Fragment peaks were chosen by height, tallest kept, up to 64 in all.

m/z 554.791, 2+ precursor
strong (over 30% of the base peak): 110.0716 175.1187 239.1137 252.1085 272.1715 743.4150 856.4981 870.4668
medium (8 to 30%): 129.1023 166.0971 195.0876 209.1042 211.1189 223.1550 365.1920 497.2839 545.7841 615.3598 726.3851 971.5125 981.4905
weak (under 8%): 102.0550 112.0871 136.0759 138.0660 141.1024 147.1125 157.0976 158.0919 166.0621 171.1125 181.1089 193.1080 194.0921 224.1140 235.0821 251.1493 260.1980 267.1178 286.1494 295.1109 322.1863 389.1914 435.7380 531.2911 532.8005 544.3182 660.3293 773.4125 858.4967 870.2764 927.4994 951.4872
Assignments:
mz,ion
175.1187,y1 +R
531.2911,y4 +QLD
660.3293,y5 +E
773.4125,y6 +L
870.4668,y7 +P
435.7380,y7(2+)
971.5125,y8 +T
239.1137,b2 +HT
158.0919,y1-17
211.1189,a2
545.7841,p-18(2+)
102.0550,immonium E
110.0716,immonium H
112.0871,immonium R-17
Ranked matches:
#1 HTPLEQLDR - high, 99%
Modifications: none | Formula: C47H77N15O16 | Share of listed intensity explained: 45% | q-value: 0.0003 | Stretches of unproven order: Q6-D8

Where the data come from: Digest: trypsin. Spectra were acquired on Q Exactive.